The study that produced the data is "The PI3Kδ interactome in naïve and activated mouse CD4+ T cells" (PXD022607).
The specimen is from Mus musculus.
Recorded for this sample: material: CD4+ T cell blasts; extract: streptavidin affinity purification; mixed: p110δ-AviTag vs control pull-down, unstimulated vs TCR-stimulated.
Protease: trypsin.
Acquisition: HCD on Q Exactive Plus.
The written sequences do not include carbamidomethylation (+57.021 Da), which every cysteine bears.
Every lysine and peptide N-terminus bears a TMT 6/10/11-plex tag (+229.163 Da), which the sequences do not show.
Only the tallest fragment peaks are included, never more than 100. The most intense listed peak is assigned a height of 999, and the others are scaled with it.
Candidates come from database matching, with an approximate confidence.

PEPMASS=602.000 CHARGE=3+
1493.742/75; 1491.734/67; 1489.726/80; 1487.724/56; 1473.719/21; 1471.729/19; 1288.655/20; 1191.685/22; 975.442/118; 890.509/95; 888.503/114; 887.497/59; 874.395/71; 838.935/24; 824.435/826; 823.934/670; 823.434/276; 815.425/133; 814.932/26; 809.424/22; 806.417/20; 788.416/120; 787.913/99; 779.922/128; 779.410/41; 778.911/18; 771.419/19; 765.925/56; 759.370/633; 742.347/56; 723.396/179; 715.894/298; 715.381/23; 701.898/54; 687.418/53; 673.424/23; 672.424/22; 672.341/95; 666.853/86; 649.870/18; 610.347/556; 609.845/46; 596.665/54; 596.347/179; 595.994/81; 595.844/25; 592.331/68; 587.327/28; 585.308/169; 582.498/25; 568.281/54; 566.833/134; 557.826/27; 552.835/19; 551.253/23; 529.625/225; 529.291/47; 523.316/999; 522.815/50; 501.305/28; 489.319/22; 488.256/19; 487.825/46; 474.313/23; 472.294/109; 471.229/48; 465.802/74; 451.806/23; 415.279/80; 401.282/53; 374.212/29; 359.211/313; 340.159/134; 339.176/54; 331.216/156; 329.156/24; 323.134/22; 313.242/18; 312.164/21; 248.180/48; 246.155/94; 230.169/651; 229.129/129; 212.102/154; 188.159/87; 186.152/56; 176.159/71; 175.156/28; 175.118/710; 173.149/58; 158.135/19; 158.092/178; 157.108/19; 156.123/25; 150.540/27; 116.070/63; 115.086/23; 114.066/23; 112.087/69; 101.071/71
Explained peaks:
  175.118 y1 +R
  246.155 y2 +A
  374.212 y3 +Q
  488.256 y4 +N
  585.308 y5 +P
  672.341 y6 +S
  759.370 y7 +S
  874.395 y8 +D
  975.442 y9 +T
  666.853 y10^2 +K
  723.396 y11^2 +L
  359.211 b1 +E
  472.294 b2 +L
  415.279 b3^2 +K
  465.802 b4^2 +T
  523.316 b5^2 +D
  566.833 b6^2 +S
  610.347 b7^2 +S
  715.894 b9^2 +PN
  779.922 b10^2 +Q
  157.108 y1-18
  158.092 y1-17
  229.129 y2-17
  471.229 y4-17
  568.281 y5-17
  742.347 y7-17
  557.826 b6-18^2
  649.870 b8-18^2
  331.216 a1
  595.994 parent-18^3
  212.102 int. PN
  340.159 int. PNQ
  687.418 int. LKTD
  101.071 Q immonium
  112.087 R-17 immonium
  230.169 tag ion
What it could be:
  ELKTDSSPNQAR - 99%
Modifications: only the fixed ones; Cleavages seen: 11 of 11; From protein: Polypyrimidine tract-binding protein 1 (Ptbp1, P17225); Residues: 134-145; Precursor neutral mass: 1802.978 Da